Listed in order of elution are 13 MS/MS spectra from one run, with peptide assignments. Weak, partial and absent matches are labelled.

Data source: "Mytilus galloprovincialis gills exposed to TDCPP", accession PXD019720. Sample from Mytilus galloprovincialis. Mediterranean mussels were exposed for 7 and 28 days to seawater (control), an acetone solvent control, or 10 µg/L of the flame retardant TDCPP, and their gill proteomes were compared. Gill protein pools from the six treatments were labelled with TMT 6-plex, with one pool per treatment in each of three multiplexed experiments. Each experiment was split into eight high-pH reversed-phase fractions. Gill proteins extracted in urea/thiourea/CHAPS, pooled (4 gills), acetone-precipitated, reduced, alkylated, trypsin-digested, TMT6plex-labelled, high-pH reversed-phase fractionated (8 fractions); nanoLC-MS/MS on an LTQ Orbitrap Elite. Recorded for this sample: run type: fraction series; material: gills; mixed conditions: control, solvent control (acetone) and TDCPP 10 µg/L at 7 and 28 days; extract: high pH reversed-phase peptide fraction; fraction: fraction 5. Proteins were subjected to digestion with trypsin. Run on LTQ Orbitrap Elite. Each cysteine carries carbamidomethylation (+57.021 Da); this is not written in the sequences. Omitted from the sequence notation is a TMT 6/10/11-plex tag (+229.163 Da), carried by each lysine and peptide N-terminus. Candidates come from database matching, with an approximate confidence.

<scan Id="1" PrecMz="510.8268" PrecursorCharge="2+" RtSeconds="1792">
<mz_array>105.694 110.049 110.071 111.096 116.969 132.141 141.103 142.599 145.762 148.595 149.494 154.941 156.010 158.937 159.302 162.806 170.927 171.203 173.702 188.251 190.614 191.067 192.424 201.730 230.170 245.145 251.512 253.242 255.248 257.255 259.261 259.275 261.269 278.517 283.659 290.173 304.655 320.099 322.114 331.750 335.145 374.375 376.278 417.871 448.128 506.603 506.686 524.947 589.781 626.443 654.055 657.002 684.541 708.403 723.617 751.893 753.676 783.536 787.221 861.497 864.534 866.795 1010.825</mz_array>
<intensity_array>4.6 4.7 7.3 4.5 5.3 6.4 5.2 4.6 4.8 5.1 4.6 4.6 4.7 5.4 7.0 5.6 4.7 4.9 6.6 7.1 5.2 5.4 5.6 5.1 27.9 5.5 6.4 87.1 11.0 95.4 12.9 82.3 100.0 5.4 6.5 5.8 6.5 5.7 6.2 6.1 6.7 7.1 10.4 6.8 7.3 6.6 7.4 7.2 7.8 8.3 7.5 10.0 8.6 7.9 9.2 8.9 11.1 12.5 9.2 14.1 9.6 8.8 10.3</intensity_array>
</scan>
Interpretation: unidentified

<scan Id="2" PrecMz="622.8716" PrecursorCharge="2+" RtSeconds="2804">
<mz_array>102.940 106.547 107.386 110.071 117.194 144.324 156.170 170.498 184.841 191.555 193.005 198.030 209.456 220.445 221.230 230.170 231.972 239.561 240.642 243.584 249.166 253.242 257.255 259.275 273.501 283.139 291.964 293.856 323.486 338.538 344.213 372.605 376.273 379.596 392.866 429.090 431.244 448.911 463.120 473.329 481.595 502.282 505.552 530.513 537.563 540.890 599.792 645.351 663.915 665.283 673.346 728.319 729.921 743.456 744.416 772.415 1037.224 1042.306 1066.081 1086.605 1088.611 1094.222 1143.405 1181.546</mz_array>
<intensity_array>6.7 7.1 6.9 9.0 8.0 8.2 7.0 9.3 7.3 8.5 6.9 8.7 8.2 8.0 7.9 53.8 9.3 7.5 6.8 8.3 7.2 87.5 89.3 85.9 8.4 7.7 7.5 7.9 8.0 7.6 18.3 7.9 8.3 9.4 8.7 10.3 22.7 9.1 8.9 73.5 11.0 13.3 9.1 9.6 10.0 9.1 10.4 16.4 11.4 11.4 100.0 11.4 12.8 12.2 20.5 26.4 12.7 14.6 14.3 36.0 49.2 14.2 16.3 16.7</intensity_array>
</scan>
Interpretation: NSAGNVPK (likely, 80%)
Peak annotations:
- intact tag, 230.17
- b1, 344.21
- y1, 376.27
- b2, 431.24
- y2, 473.33
- b3, 502.28
- a5, 645.35
- b5, 673.35
- y5, 743.46
- a6, 744.42
- b6, 772.42

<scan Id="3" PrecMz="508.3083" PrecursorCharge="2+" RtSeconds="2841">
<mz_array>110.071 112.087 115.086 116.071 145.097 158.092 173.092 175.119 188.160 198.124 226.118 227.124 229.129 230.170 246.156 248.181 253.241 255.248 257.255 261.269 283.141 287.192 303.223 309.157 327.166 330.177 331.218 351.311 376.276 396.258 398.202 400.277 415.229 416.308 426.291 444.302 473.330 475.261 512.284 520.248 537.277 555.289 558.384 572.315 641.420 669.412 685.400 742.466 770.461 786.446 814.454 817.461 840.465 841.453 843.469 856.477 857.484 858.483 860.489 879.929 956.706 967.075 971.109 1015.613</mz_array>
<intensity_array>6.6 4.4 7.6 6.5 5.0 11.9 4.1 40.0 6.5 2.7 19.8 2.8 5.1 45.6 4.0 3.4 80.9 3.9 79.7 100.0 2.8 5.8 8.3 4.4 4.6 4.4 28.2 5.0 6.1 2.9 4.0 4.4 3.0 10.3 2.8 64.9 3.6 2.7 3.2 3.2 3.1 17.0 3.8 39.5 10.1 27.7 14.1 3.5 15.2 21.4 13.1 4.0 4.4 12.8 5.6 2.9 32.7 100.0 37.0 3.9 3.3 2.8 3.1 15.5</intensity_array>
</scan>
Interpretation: TLPQTAR (very likely, 95%)
Modified residues: only the fixed ones
Chemical formula: C41[13C]4H79N12[15N]O13
Bonds covered: 6 of 6
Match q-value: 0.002
Protein match: Nesprin-1 (MGAL_10B088968, A0A8B6F2T3)
Residues: 556-562
Protein's organism: Mytilus galloprovincialis
Peak annotations:
- imm. R-NH3, 112.09
- y1-NH3, 158.09
- y1, 175.12
- y2-NH3, 229.13
- intact tag, 230.17
- y2, 246.16
- a1, 303.22
- int(PQT-H2O), 309.16
- int(PQT), 327.17
- y3-NH3, 330.18
- b1, 331.22
- int(PQTA), 398.20
- a2, 416.31
- b2-H2O, 426.29
- b2, 444.30
- y4, 475.26
- y5-NH3, 555.29
- y5, 572.32
- a4, 641.42
- b4, 669.41
- y6, 685.40
- a5, 742.47
- b5, 770.46
- parent, 1015.61

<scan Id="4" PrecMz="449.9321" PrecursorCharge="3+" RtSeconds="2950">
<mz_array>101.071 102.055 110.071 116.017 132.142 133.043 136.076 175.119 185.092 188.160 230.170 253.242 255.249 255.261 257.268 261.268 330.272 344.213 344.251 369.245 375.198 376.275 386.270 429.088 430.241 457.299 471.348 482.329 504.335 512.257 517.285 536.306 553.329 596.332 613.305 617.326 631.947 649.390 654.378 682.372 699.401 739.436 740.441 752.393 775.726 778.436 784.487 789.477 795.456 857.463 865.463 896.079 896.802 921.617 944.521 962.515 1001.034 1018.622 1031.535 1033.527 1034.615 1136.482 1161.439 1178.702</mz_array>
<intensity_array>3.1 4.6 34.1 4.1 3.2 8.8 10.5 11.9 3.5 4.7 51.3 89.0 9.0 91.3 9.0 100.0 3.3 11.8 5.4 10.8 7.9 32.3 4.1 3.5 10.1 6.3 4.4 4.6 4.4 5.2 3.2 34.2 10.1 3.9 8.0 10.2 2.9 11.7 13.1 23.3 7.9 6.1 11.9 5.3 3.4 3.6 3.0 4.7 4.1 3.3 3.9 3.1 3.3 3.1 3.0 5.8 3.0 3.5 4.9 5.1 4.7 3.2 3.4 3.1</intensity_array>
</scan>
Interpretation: RPSELCK (near certain, 98%)
Modified residues: only the fixed ones
Chemical formula: C52[13C]8H104N14[15N]2O16S
Bonds covered: 6 of 6
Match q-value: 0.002
Protein match: Calpain catalytic domain-containing protein (MGAL_10B081307, A0A8B6CDB4)
Residues: 49-55
Protein's organism: Mytilus galloprovincialis
Peak annotations:
- imm. E, 102.06
- imm. C(cam), 133.04
- intact tag, 230.17
- y1, 376.28
- b1, 386.27
- y2, 536.31
- b3-NH3, 553.33
- y3, 649.39
- b4-NH3, 682.37
- b4, 699.40
- y4, 778.44
- b5-NH3, 795.46
- y5, 865.46
- y6, 962.52

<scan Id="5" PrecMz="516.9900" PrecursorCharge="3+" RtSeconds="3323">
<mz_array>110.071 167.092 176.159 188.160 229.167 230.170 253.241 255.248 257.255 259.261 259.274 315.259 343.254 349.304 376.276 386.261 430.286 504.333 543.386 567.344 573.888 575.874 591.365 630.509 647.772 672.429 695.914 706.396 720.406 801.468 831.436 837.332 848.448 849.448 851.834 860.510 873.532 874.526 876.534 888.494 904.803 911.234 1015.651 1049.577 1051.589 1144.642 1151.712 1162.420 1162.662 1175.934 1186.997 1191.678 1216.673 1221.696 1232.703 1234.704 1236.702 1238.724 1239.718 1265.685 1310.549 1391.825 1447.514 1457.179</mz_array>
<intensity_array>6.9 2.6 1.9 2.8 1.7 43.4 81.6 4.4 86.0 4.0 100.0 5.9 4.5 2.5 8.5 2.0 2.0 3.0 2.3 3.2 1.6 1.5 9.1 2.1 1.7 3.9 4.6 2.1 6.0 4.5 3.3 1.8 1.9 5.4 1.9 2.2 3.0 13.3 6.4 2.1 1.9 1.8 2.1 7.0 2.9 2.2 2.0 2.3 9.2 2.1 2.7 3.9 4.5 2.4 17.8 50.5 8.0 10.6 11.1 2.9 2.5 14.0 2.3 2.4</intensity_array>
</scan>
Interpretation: LKEESQK (very likely, 90%)
Modified residues: only the fixed ones
Chemical formula: C60[13C]12H124N13[15N]3O20
Bonds covered: 6 of 6
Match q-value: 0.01
Protein match: Endoplasmic reticulum resident protein 29 (MGAL_10B002933, A0A8B6FHR2)
Residues: 183-189
Protein's organism: Mytilus galloprovincialis
Peak annotations:
- intact tag, 230.17
- a1, 315.26
- b1, 343.25
- y1, 376.28
- y2, 504.33
- y3, 591.37
- y4, 720.41
- y5-H2O, 831.44
- y5, 849.45

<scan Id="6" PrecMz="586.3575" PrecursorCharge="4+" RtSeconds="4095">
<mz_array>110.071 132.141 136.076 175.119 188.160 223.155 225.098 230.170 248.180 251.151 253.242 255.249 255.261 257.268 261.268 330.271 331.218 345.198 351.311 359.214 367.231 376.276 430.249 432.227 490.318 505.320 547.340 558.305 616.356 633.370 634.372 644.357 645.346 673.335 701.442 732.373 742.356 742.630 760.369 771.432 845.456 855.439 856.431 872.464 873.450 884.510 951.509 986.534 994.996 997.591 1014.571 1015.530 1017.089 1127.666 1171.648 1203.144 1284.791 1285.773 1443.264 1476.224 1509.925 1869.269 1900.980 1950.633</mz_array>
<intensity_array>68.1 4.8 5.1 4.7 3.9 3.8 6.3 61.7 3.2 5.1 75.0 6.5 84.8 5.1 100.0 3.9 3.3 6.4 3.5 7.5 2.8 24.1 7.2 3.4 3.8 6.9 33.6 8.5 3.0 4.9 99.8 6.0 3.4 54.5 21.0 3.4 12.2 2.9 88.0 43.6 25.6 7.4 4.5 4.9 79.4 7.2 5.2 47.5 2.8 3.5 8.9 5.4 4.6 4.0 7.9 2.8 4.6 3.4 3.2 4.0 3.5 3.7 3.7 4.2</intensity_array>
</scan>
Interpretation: DSPTKAPEKPVEK (likely, 75%)
Peak annotations:
- intact tag, 230.17
- b1, 345.20
- y1, 376.28
- b2, 432.23
- y2, 505.32
- y4, 701.44
- y7, 1284.79

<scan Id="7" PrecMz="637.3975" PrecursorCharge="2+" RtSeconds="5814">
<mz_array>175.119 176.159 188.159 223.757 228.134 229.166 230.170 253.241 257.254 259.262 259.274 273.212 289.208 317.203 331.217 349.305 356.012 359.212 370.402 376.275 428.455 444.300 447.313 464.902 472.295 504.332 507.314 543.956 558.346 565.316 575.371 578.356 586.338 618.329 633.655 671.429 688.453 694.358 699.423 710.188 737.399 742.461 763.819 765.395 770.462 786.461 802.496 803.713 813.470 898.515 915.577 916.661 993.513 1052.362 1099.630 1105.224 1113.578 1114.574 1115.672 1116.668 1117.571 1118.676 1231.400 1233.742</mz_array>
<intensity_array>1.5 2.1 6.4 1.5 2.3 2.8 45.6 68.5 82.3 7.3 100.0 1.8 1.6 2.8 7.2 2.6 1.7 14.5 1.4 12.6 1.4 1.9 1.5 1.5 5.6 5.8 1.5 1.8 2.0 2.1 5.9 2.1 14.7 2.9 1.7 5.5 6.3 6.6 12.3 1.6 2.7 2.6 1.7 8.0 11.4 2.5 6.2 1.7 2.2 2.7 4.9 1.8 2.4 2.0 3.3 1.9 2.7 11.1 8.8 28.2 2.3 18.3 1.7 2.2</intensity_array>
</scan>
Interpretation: ELNLAQK (very likely, 90%)
Modified residues: only the fixed ones
Chemical formula: C51[13C]8H102N12[15N]2O16
Bonds covered: 6 of 6
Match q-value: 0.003
Peak annotations:
- intact tag, 230.17
- a1, 331.22
- b1, 359.21
- y1, 376.28
- a2, 444.30
- b2, 472.30
- y2, 504.33
- a3, 558.35
- y3, 575.37
- b3, 586.34
- y4-NH3, 671.43
- y4, 688.45
- b4, 699.42
- a5, 742.46
- b5, 770.46
- y5, 802.50
- b6, 898.52
- y6, 915.58
Looks chimeric with: SFTEAMK, 2+, precursor 636.36. Ions: y2 507.31, b3 565.32, y3 578.36, b4 694.36, b5 765.40

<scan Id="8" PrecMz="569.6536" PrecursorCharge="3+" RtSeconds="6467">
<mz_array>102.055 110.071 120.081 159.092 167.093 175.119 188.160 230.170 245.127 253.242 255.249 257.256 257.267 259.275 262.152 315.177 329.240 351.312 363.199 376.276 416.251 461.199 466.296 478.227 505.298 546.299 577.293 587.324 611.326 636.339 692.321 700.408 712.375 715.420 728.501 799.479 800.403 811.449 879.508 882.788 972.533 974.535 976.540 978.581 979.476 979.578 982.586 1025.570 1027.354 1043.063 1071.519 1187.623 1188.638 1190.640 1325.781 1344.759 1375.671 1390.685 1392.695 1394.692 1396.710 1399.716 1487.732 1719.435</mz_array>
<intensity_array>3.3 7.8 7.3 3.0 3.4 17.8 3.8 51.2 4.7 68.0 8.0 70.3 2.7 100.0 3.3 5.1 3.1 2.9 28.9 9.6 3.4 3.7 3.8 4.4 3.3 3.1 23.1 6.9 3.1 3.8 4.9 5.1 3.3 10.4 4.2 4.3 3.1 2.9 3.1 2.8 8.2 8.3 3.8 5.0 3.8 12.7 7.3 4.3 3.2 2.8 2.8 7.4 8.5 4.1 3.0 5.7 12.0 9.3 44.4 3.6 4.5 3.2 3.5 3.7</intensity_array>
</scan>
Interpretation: WEKLDVDTSR (near certain, 99%)
Modified residues: only the fixed ones
Chemical formula: C70[13C]8H125N17[15N]2O23
Bonds covered: 7 of 9
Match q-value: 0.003
Peak annotations:
- imm. E, 102.06
- imm. W, 159.09
- y1, 175.12
- intact tag, 230.17
- y2-NH3, 245.13
- y2, 262.15
- y3, 363.20
- b1, 416.25
- y4-NH3, 461.20
- y4, 478.23
- y5, 577.29
- y6, 692.32
- b7, 1344.76

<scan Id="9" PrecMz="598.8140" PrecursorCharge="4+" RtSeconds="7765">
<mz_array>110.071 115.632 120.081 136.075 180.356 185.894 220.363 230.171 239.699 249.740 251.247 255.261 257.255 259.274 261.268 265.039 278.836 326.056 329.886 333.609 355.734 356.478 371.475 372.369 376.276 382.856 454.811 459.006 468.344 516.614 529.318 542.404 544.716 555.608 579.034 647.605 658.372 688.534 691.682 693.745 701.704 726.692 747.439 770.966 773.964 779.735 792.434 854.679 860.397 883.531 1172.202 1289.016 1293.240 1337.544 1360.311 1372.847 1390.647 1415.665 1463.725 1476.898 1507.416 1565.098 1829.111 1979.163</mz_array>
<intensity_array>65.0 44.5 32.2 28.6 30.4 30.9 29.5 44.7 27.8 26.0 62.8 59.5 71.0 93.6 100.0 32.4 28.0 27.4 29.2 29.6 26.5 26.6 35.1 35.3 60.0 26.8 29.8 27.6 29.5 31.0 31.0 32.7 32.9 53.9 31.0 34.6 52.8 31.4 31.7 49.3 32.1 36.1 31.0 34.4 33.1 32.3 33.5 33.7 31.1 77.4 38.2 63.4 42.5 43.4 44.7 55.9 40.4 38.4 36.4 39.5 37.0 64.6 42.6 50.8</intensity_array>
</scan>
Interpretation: unknown

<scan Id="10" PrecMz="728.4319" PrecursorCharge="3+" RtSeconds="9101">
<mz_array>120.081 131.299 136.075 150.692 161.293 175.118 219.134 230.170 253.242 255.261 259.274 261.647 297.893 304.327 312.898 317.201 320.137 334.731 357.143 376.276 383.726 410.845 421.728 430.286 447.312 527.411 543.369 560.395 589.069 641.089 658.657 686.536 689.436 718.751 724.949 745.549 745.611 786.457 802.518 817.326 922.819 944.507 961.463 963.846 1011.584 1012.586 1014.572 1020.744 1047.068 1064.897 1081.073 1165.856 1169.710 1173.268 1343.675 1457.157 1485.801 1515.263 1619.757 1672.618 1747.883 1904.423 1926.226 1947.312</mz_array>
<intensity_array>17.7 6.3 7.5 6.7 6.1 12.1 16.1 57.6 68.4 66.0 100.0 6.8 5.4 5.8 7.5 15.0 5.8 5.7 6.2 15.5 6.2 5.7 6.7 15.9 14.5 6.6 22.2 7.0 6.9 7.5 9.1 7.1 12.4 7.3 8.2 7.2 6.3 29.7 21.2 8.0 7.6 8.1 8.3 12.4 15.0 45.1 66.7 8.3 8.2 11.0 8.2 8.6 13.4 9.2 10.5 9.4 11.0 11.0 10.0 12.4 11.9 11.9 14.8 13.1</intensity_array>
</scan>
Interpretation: SLIGADIDPNRLELAK (near certain, 99%)
Modified residues: only the fixed ones
Chemical formula: C91[13C]8H169N23[15N]2O29
Bonds covered: 10 of 15
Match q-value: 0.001
Protein match: Enoyl reductase (ER) domain-containing protein (MGAL_10B049212, A0A8B6FNZ7)
Residues: 200-215
Protein's organism: Mytilus galloprovincialis
Peak annotations:
- intact tag, 230.17
- b1, 317.20
- y1, 376.28
- b2, 430.29
- y2, 447.31
- b3, 543.37
- y3, 560.40
- y4, 689.44
- b6, 786.46
- y5, 802.52
- b8, 1014.57
- y8, 1169.71

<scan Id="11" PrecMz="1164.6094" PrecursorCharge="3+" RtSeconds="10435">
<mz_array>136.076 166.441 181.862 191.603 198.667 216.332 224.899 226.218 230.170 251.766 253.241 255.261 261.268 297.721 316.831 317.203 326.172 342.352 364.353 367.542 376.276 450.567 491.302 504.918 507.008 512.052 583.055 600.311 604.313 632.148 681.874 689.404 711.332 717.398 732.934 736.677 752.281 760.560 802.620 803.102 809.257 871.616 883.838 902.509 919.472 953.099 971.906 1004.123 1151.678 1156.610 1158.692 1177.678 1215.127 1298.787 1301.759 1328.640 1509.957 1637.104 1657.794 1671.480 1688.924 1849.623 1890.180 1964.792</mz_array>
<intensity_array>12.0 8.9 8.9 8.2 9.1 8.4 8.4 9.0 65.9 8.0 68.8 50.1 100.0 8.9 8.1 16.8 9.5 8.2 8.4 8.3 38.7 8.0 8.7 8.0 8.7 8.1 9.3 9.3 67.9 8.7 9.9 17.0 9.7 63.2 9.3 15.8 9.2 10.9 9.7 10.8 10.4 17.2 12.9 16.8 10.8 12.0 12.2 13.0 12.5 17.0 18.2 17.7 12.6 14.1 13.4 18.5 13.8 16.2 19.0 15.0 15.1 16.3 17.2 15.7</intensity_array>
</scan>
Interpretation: unidentified

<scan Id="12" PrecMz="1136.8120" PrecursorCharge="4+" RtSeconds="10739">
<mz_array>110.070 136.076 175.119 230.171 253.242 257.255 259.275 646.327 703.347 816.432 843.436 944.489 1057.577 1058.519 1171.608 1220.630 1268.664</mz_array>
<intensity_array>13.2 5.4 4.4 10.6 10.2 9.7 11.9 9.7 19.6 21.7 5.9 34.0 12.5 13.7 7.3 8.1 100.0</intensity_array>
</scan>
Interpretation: AETDGIQLYVM(ox)GLNINDREELDETSSHPLNTYQYLTR (very likely, 90%)
Modified residues: oxidation on M11
Chemical formula: C193[13C]4H308N51[15N]O69S
Bonds covered: 11 of 36
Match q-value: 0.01
Protein match: Collagen, type VI, alpha (MGAL_10B022863, A0A8B6H779)
Protein's organism: Mytilus galloprovincialis
Peak annotations:
- imm. H, 110.07
- imm. Y, 136.08
- y1, 175.12
- intact tag, 230.17
- b4, 646.33
- b5, 703.35
- b6, 816.43
- y6, 843.44
- b7, 944.49
- b8, 1057.58
- y8, 1058.52
- y9, 1171.61
- b9, 1220.63
- y10, 1268.66

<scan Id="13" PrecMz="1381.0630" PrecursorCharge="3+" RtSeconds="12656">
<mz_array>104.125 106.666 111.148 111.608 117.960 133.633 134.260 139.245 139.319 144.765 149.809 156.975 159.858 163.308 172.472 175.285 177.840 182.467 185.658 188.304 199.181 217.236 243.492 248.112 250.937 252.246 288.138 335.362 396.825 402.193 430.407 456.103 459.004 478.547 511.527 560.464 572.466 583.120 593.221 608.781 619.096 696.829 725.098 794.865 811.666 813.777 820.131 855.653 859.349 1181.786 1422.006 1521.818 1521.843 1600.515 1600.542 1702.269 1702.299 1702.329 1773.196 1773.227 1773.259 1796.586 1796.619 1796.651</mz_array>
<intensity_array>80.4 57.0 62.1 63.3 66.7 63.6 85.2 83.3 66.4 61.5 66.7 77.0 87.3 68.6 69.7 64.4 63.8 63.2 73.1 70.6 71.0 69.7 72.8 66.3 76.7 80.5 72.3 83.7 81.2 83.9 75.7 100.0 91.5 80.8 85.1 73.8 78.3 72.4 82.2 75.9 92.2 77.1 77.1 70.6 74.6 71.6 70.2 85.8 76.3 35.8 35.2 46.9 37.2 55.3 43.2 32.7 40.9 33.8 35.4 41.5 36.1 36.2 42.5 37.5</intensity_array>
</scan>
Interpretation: unidentified